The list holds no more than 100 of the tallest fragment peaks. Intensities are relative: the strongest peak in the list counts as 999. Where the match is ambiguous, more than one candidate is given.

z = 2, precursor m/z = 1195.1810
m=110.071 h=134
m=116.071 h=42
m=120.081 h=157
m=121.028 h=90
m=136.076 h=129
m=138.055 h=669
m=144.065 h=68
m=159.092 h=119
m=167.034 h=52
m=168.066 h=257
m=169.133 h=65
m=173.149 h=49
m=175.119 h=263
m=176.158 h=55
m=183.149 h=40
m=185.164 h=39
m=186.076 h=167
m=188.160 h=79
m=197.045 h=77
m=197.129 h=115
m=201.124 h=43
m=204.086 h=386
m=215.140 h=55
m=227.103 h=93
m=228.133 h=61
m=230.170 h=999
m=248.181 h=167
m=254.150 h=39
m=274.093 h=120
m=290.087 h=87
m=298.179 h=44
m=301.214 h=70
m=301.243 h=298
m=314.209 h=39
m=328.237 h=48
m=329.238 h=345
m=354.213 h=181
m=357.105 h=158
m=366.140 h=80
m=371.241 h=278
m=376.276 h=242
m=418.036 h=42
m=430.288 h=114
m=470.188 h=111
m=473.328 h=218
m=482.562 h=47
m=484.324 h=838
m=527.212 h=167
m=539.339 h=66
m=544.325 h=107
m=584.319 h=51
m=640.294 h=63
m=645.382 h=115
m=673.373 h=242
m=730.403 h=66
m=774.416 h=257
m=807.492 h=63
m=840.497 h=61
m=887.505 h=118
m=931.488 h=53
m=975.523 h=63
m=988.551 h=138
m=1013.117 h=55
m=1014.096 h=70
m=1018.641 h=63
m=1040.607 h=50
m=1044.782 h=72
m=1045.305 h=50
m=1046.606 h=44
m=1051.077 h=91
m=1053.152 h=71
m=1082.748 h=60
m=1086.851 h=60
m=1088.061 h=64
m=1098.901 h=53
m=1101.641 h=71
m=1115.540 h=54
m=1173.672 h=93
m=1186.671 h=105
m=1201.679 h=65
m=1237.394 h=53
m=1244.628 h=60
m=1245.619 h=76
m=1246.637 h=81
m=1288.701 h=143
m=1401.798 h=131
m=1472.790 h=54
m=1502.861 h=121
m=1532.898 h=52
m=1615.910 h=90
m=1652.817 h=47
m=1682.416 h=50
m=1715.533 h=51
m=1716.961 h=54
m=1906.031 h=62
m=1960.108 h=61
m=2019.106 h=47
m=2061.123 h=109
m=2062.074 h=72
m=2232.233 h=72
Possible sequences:
1. [TMT6plex]-VTNETLTLTFTVLQDIPVR (prob. 99%)
Chemical formula: C105[13C]4H182N25[15N]O33
Precursor mass error: +0.3 ppm
Bond coverage: 13 of 18
Protein: Alpha-2-macroglobulin (A2M, Q7SIH1)
Location: 1458-1476
Order not shown by the fragments: T9-F10, T11-V12, L13-D15, P17-V18
Labelled peaks:
230.170: tag ion
484.324: y4
329.238: b1
301.243: a1
371.241: y3
175.119: y1
774.416: b5
673.373: b4
354.213: y3-NH3
120.081: F immonium
1288.701: y11
988.551: b7
1401.798: y12
1502.861: y13
887.505: b6
430.288: b2
2061.123: y18
544.325: b3
1186.671: precursor-NH3^2
1615.910: y14
1101.641: b8
1906.031: b15
1960.108: y17
840.497: y7
1716.961: y15
1040.607: y9
2019.106: b16
314.209: internal-TVL

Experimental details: Organism: Bos taurus. Cleaved with trypsin. Note that the instrument was Q Exactive.